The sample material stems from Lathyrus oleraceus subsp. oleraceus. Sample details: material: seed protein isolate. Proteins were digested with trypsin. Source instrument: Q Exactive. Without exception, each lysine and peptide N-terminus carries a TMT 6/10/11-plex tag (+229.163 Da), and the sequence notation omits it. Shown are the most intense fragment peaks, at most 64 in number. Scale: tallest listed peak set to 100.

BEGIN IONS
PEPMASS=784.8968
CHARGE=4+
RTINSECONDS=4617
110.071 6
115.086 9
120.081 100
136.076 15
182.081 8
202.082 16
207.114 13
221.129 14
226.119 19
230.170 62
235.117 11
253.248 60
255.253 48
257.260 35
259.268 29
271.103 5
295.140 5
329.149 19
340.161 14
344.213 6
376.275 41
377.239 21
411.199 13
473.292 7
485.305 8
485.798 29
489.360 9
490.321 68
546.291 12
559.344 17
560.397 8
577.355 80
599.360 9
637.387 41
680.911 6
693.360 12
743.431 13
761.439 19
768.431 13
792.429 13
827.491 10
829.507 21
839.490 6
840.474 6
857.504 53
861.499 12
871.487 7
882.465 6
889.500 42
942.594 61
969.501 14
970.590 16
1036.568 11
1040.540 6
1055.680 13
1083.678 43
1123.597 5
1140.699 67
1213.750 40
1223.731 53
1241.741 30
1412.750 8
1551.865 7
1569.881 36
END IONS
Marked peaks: {"y1": 376.275, "y3": 637.387, "y4": 768.431, "y5": 882.465, "y6": 969.501, "y7": 1040.540, "b1": 377.239, "b2": 490.321, "b3": 577.355, "b5": 761.439, "b6": 889.500, "b7": 1036.568, "b8": 1123.597, "y2-NH3": 473.292, "b3-H2O": 559.344, "b5-H2O": 743.431, "b6-H2O": 871.487, "a6": 861.499, "int(PQN)": 340.161, "int(PQNA)": 411.199, "immonium F": 120.081, "whole tag": 230.170}
Peptide: FLSPSQFSNSSFQPQNAASNMFNK
Estimated confidence: almost certain, 99%
Other contenders: none
Modifications: only the fixed ones; Elemental formula: C134[13C]8H212N34[15N]2O42S; Calculated monoisotopic mass: 3135.5490 Da; Intensity explained: 41%; Backbone bonds with an ion: 13 of 23; Protein match: UDP-glucose 4-epimerase (KIW84_025439, A0A9D5BDK5); Taxon: Pisum sativum; Stretches of unproven order: P4-S5, N9-A17, F22-N23
Another precursor seems to contribute: RSPLSSILGTFY/2 at m/z 785.45, with y1 182.081, y2 329.149, b6 857.504, b7 970.590, b8 1083.678, b9 1140.699, b10 1241.741